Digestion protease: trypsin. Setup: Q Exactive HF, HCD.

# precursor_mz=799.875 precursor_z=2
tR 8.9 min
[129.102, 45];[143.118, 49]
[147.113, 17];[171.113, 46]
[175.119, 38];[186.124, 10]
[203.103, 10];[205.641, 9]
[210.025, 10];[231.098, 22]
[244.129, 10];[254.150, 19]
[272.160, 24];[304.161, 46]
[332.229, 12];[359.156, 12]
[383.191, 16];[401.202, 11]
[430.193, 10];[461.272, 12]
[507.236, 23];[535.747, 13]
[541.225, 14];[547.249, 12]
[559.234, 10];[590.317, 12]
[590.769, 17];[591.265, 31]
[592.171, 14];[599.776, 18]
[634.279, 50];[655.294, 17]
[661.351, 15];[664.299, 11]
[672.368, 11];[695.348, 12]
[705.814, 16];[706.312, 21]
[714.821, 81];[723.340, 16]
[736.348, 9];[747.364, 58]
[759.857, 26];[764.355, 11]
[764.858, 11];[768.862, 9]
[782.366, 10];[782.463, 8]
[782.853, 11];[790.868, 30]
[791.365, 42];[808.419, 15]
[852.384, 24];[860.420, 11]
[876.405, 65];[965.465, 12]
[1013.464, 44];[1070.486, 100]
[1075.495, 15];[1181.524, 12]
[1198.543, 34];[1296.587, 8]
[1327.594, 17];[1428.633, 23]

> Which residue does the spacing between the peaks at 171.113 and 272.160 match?
Peak-to-peak difference 101.047; matches threonine (T), residue mass 101.048.

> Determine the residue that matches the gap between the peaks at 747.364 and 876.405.
Observed 129.041, residue mass 129.043, matched to glutamate (E).

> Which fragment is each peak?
[(143.12, "a2"), (171.11, "b2"), (175.12, "y1"), (203.10, "internal-TE-CO"), (231.10, "internal-TE"), (254.15, "b3-H2O"), (272.16, "b3"), (304.16, "y2"), (359.16, "internal-TEQ"), (383.19, "b4-H2O"), (401.20, "b4"), (430.19, "y7-NH3(2+)"), (507.24, "y8(2+)"), (535.75, "y9(2+)"), (547.25, "y4"), (590.77, "y10-H2O(2+)"), (591.27, "y10-NH3(2+)"), (599.78, "y10(2+)"), (634.28, "y5"), (655.29, "y11-H2O(2+)"), (664.30, "y11(2+)"), (695.35, "a7"), (705.81, "y12-H2O(2+)"), (706.31, "b7-NH3"), (714.82, "y12(2+)"), (723.34, "b7"), (747.36, "y6"), (764.36, "y13(2+)"), (764.86, "y13(2+) iso1"), (790.87, "prec-H2O(2+)"), (791.37, "prec-NH3(2+)"), (852.38, "b8"), (876.41, "y7"), (965.47, "b9"), (1013.46, "y8"), (1070.49, "y9"), (1181.52, "y10-NH3"), (1198.54, "y10"), (1327.59, "y11"), (1428.63, "y12")]

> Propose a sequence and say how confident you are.
AVTEQGHELSNEER
Estimated confidence: 99%

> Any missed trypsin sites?
None present.